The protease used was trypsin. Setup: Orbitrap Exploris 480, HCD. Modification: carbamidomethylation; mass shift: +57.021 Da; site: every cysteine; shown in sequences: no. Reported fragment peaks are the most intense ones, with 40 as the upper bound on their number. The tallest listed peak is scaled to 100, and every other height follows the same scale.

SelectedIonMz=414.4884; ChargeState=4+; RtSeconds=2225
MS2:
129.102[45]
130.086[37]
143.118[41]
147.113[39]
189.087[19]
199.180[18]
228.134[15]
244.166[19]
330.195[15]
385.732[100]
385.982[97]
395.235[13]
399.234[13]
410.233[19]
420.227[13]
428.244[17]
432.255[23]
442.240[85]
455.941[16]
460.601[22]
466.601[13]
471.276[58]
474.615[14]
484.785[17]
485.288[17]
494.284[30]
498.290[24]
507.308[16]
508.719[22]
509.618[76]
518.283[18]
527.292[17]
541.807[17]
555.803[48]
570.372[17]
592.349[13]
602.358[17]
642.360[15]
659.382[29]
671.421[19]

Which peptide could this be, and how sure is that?
DTRVPRGTLGGIREK (almost certain, 99%)

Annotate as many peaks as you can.
| m/z | ion |
|---|---|
| 147.113 | y1 |
| 432.255 | y3 |
| 602.358 | y5 |
| 659.382 | y6 |
| 330.195 | y6(2+) |
| 592.349 | y11(2+) |
| 395.235 | y11(3+) |
| 385.732 | y14(4+) |
| 442.240 | b8(2+) |
| 527.292 | b10(2+) |
| 555.803 | b11(2+) |
| 460.601 | b13(3+) |
| 129.102 | y1-18 |
| 130.086 | y1-17 |
| 642.360 | y6-17 |
| 518.283 | b10-18(2+) |
| 189.087 | a2 |
| 410.233 | precursor-17(4+) |
| 228.134 | int LGG |
| 399.234 | int IRE |
| 385.982 | y14(4+) iso1 |